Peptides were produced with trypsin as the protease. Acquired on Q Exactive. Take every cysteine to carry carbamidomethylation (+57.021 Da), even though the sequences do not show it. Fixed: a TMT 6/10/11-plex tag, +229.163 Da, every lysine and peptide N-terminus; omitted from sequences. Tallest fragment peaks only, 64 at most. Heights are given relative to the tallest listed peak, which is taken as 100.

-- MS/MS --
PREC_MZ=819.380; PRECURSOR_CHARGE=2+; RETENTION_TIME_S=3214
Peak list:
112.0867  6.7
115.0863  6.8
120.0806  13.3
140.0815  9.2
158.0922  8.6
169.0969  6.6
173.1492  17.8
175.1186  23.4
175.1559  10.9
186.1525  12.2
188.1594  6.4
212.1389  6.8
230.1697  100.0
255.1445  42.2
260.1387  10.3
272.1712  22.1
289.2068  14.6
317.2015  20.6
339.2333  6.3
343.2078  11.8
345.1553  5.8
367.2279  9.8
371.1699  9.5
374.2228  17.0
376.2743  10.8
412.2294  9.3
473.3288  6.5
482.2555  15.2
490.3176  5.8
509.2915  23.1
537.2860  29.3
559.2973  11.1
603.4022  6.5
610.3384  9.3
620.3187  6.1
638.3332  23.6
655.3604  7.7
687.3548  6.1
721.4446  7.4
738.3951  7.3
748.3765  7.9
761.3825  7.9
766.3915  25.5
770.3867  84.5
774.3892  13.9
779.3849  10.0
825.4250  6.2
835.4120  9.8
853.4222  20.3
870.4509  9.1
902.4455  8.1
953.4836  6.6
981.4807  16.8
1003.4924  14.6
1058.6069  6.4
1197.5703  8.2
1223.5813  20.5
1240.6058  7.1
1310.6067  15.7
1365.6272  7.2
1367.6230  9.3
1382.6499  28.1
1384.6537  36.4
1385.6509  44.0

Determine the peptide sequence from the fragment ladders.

For the precursor at m/z 819.380 in charge state 2+, the neutral mass is 1636.745 Da.

Starting from water plus a proton (19.018), the y series reads from the C-terminus:
y1 175.1186: +156.1008 = R
y2 272.1712: +97.0526 = P
y3 343.2078: +71.0366 = A
Last y ion to MH+: 1294.54 = an open gap

Here is the b series, read from the N-terminus and starting from a proton (1.007):
b1 317.2015: +316.1942 = S with the terminal +229.16
b2 374.2228: +57.0213 = G
b3 537.2860: +163.0632 = Y
b4 638.3332: +101.0472 = T
b5 766.3915: +128.0583 = Q
b6 853.4222: +87.0307 = S
b7 981.4807: +128.0585 = Q

Given the precursor mass, the b ion at 981.4807 and the y ion at 343.2078 break bonds that are 314.07 apart: an open gap

Putting the steps together: SGYTQSQ(314.07 Da)APR. This is not a full sequence.

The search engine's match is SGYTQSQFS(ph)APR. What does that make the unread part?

314.07: FS(ph), 314.067 by calculation
Its calculated mass is 1636.745 Da, and the precursor gives 1636.745.

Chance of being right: 99%
Fragment annotation: tag ion (230.1697), parent-H3PO4++ (770.3867), y2-NH3 (255.1445), b3 (537.2860), b5 (766.3915), b4 (638.3332), y1 (175.1186), a3 (509.2915), y2 (272.1712), b1 (317.2015), y11-H3PO4 (1223.5813), b6 (853.4222), b2 (374.2228), b7 (981.4807), a1 (289.2068), y9-H3PO4 (1003.4924), y7-H3PO4 (774.3892), imm F (120.0806), y3 (343.2078), y5-H3PO4 (559.2973), b6-H2O (835.4120), y4-H3PO4 (412.2294), a4 (610.3384), y1-NH3 (158.0922), b9-H3PO4 (1197.5703), y8-H3PO4 (902.4455), b5-H2O (748.3765), a5 (738.3951), imm R-NH3 (112.0867), a7 (953.4836), internal-AP (169.0969), a6 (825.4250), y6-H3PO4 (687.3548), b4-H2O (620.3187)